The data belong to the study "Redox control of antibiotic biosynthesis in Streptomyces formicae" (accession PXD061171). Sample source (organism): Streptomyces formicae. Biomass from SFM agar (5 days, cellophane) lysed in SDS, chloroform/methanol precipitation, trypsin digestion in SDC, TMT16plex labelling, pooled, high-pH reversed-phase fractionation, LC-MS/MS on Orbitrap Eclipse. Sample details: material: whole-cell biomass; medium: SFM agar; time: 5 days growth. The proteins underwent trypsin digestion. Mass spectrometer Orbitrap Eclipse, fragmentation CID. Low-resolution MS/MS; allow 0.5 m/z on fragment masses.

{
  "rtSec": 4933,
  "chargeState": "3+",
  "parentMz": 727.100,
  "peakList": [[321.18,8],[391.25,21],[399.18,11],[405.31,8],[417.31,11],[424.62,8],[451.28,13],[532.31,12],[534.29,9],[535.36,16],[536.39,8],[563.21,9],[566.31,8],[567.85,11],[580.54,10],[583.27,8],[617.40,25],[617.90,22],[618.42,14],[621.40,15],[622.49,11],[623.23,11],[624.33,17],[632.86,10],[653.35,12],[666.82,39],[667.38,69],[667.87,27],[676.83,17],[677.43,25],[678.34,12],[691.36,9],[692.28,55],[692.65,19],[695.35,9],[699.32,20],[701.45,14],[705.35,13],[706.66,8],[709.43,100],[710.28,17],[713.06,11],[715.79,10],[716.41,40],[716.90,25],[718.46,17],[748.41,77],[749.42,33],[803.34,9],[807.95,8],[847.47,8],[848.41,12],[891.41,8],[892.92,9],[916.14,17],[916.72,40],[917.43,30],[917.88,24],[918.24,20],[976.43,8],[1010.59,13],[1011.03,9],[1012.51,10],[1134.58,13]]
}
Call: [TMTpro]-SGVTVAISDVVVPEAK[TMTpro] 90%
PTMs: a TMTpro tag on the N-terminus and a TMTpro tag on K16 | Chemical formula: C85[13C]14H169N19[15N]4O30 | Backbone bonds with an ion: 5 of 15 | Protein: DNA-directed RNA polymerase subunit beta' (rpoC, A0ABY3WDV2) | Position in protein: 727-742
Fragment annotation:
451.28 y1
847.47 y5
424.62 y5^2
624.33 y9^2
1134.58 b9
567.85 b9^2
617.40 b10^2
667.38 b11^2
716.41 y11^2 or b12^2
748.41 y4 or b5